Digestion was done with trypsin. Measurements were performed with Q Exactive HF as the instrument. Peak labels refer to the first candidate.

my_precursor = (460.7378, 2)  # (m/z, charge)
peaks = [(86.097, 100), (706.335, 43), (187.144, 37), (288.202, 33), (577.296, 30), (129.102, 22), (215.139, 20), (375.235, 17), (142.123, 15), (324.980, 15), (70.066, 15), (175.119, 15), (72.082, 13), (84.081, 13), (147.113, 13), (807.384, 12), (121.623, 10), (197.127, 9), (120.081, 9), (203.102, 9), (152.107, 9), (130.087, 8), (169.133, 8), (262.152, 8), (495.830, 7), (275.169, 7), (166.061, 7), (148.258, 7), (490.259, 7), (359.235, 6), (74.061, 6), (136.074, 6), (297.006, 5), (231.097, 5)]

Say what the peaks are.
m/z 74.061: Imm-T
m/z 86.097: Imm-L/I
m/z 175.119: y1
m/z 187.144: a2
m/z 197.127: b2-H2O
m/z 203.102: TE-CO internal
m/z 215.139: b2
m/z 231.097: TE internal
m/z 262.152: y2
m/z 375.235: y3
m/z 490.259: y4
m/z 577.296: y5
m/z 706.335: y6
m/z 807.384: y7

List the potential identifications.
LTESDISR (99%)

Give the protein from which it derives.
RRM domain-containing protein (ASPBRDRAFT_42099, A0A1L9UL50), residues 71 to 78.

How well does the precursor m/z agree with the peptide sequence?
The m/z calculates to 460.7378, so the error is 0.0 ppm.

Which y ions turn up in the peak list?
y1, y2, y3, y4, y5, y6 and y7.

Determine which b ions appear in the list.
b2.